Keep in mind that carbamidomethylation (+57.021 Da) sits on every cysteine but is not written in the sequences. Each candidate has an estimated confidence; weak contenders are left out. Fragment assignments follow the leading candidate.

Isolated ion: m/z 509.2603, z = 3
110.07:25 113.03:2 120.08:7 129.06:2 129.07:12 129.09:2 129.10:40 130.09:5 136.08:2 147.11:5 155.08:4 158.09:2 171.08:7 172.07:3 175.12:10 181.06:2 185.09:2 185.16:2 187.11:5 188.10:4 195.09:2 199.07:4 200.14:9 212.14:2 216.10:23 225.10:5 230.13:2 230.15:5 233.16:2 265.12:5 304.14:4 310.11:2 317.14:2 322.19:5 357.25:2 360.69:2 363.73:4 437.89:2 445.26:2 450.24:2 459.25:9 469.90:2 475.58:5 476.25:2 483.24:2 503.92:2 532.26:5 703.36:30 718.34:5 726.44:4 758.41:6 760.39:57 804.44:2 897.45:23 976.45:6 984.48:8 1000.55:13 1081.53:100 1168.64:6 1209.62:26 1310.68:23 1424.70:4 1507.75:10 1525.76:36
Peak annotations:
m/z 1081.53: y9
m/z 760.39: y6
m/z 1525.76: parent
m/z 703.36: y5
m/z 1209.62: y10
m/z 110.07: imm H
m/z 897.45: y7
m/z 216.10: b2
m/z 1310.68: y11
m/z 175.12: y1
m/z 459.25: y3
m/z 984.48: y8
m/z 120.08: imm F
m/z 475.58: y12+++
m/z 225.10: internal SH
m/z 230.15: internal TK
m/z 322.19: y2
m/z 532.26: y9-H2O++
m/z 199.07: b2-NH3
m/z 188.10: a2
m/z 1424.70: y12
m/z 155.08: internal GP
m/z 317.14: b3
m/z 195.09: internal HG
m/z 212.14: internal TK-H2O
m/z 185.09: internal PS
m/z 450.24: internal KPSH
m/z 230.13: y3++
m/z 158.09: y1-NH3
Peptide: TNTKPSHGPFHFR - very high
PTMs: none | Molecular formula: C69H100N22O18 | Monoisotopic mass: 1524.7586 Da | Bonds covered: 11 of 12 | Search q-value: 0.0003 | Protein match: Large ribosomal subunit protein uL13 (NEMVEDRAFT_v1g188032, A7SBZ8) | Taxon: Nematostella vectensis | Order not fixed by the main ion series: P9-F10

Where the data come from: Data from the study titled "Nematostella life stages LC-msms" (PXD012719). This sample is of Nematostella vectensis origin. Proteins were digested with trypsin. Spectra from Q Exactive. Peaks come from MaxQuant's processed lists, in which most multiply charged fragments are given as 1+.